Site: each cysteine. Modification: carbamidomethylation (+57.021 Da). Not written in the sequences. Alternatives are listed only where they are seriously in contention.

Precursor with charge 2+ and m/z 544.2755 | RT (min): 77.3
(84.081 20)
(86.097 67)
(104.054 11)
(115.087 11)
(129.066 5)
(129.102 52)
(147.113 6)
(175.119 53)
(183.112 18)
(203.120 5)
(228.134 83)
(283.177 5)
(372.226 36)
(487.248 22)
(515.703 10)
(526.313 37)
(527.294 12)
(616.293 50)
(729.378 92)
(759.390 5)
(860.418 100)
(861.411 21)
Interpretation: AGVMLEDGPAK
Conf.: 99%
Could also be: -
Chemical formula: C46H78N12O16S
Mass error: -1.4 ppm
Bond coverage: 7 of 10
Protein match: Pseudouridine synthase (rluB, A0A140FWP7)
Protein positions: 170-180
Residues the ladder does not order: A1-G2, G8-A10
Fragment assignments:
84.08,imm(K-NH3)
86.10,imm(L/I)
104.05,imm(M)
129.07,b2
129.10,y1-H2O
147.11,y1
228.13,b3
372.23,y4
487.25,y5
616.29,y6
729.38,y7
860.42,y8

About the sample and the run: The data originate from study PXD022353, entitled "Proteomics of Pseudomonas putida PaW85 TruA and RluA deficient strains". Sample from Pseudomonas putida KT2440. Sample conditions: strain: PaW85 (KT2440 isogenic); material: whole cells; genotype: truA deletion; medium: M9 glucose + casamino acids; time: mid-log phase. Proteins were subjected to digestion with trypsin. Spectra were acquired on LTQ Orbitrap XL.